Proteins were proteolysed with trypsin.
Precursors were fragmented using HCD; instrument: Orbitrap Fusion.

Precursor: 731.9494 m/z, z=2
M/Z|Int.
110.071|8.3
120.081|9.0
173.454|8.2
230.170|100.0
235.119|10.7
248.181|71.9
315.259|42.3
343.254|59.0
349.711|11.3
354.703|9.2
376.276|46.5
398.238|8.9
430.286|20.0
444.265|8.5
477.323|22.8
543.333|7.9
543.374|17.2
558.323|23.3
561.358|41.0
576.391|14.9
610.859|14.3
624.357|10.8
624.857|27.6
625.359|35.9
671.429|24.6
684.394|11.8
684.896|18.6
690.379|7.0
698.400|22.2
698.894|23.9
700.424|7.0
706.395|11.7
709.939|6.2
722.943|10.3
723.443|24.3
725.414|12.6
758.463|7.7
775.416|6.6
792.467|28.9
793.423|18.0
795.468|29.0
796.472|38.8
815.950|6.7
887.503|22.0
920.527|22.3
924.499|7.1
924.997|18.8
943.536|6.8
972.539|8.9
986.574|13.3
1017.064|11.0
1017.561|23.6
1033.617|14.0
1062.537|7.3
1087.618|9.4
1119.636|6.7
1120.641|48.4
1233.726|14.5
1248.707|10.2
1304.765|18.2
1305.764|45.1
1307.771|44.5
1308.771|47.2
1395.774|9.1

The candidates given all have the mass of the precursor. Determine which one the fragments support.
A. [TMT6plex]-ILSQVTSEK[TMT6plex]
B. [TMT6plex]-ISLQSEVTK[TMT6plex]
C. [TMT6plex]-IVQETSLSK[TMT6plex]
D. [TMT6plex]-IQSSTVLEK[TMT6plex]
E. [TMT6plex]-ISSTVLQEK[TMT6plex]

Best fit: B

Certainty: very high
Fragment ions:
y1 376.276
y2 477.323
y3 576.391
y5 792.467
y6 920.527
y7 1033.617
y8 1120.641
b1 343.254
b2 430.286
b3 543.374
b4 671.429
b5 758.463
b6 887.503
b7 986.574
b8 1087.618
a1 315.259
p-H2O^2+ 722.943
whole tag 230.170